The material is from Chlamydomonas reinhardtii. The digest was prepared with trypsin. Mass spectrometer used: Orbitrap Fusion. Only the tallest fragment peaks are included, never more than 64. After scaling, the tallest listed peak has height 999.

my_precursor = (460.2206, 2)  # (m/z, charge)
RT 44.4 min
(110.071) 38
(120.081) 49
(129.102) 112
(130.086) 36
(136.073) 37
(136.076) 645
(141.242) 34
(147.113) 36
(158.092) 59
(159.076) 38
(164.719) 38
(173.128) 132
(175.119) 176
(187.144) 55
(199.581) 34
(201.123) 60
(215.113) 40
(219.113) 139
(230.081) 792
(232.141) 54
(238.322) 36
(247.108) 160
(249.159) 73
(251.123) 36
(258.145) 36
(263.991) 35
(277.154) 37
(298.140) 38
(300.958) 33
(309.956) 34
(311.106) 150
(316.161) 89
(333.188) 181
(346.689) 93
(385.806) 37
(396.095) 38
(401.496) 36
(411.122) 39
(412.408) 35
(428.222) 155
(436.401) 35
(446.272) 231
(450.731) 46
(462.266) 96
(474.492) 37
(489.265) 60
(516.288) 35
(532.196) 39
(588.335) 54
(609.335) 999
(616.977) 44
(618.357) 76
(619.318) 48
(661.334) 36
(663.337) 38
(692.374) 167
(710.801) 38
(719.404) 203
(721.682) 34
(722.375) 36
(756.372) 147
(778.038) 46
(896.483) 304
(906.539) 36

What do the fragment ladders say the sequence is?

A precursor at m/z 460.2206 with charge 2+ means a neutral mass of 918.427 Da.

Start at 19.018 (water plus a proton) and follow the y series from the C-terminus:
y1 175.119: +156.101 = R
y2 232.141: +57.022 = G
y3 333.188: +101.047 = T
y4 446.272: +113.084 = L/I
y5 609.335: +163.063 = Y
y6 756.372: +147.037 = M(+15.99)
Step from the final y ion to the whole peptide (MH+): 163.06 = Y

The peptide comes out as YM[+15.9949]YLTGR, calculated mass 918.427 Da. The ladders do not distinguish L from I.

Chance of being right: 0.99
Annotation: 136.076 immonium Y | 158.092 y_1-NH3 | 159.076 internal TG | 175.119 y_1 | 215.113 y_2-NH3 | 232.141 y_2 | 247.108 b_2-CH4SO | 249.159 internal YL-CO | 277.154 internal YL | 311.106 b_2 | 316.161 y_3-NH3 | 333.188 y_3 | 428.222 precursor-CH4SO^2 | 446.272 y_4 | 609.335 y_5 | 692.374 y_6-CH4SO | 756.372 y_6